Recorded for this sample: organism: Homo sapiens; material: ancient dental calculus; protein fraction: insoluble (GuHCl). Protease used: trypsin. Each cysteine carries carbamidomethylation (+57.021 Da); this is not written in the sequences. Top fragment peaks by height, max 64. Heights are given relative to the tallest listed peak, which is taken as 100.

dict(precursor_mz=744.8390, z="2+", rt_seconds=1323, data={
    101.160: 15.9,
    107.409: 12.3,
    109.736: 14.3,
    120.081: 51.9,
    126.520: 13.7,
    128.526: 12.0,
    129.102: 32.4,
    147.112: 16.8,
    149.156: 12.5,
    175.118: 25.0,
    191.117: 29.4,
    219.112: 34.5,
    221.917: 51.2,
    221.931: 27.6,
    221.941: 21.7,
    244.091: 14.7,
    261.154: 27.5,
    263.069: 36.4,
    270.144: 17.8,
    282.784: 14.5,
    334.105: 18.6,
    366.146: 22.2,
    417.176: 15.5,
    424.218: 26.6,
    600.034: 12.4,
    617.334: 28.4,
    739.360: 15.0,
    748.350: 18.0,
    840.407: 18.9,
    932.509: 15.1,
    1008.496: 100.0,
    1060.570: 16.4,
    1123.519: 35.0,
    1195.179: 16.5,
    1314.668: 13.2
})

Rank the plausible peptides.
FAM(+15.99)DPATSEVYNK (confidence 99%)

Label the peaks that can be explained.
immonium F: 120.081
y1-H2O: 129.102
y1: 147.112
a2: 191.117
b2: 219.112
y2: 261.154
M(+15.99)D internal: 263.069
PAT internal: 270.144
AM(+15.99)D internal: 334.105
b3: 366.146
b4-CH4SO: 417.176
y3: 424.218
y6: 739.360
y7: 840.407
y9: 1008.496
y10: 1123.519